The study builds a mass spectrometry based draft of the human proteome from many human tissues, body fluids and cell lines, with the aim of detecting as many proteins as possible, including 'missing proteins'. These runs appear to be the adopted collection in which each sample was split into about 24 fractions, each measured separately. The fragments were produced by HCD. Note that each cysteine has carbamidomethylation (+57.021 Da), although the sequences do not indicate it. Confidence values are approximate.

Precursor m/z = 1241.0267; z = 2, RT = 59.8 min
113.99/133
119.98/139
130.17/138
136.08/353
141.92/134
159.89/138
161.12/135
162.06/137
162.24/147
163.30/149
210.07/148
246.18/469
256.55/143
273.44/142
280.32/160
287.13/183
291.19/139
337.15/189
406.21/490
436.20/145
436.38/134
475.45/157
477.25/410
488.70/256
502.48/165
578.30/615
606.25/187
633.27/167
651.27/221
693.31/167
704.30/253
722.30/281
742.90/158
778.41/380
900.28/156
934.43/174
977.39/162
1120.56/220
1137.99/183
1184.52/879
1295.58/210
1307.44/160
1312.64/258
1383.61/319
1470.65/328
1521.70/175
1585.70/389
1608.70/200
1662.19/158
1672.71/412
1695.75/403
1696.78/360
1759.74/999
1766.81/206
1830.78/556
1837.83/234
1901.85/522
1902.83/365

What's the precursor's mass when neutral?
2480.039 Da. Working: subtract the proton mass 1.00728 from the m/z, then multiply by 2.

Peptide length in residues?
Residues: 25.

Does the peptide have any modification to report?
Yes. What should be reported: oxidation on M18.

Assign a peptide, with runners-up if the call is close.
GGSYSQAASSDSAQGSDM[+15.9949]SLTACKV (confidence 0.99)

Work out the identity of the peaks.
1759.74 -> y17 | 1184.52 -> y11 | 578.30 -> y5 | 1830.78 -> y18 | 1901.85 -> y19 | 406.21 -> y3 | 246.18 -> y2 | 1672.71 -> y16 | 477.25 -> y4 | 1695.75 -> y17-CH4SO | 1585.70 -> y15 | 778.41 -> y7 | 136.08 -> immonium Y | 1470.65 -> y14 | 1383.61 -> y13 | 722.30 -> b8 | 704.30 -> b8-H2O | 1837.83 -> y19-CH4SO | 651.27 -> b7 | 1295.58 -> y12-NH3 | 287.13 -> internal SQA | 633.27 -> b7-H2O

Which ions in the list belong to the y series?
y2, y3, y4, y5, y7, y11, y13, y14, y15, y16, y17, y18 and y19.

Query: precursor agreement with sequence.
The calculated m/z comes out at 1241.0289, for an error of -1.7 ppm.

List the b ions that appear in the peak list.
b7 and b8.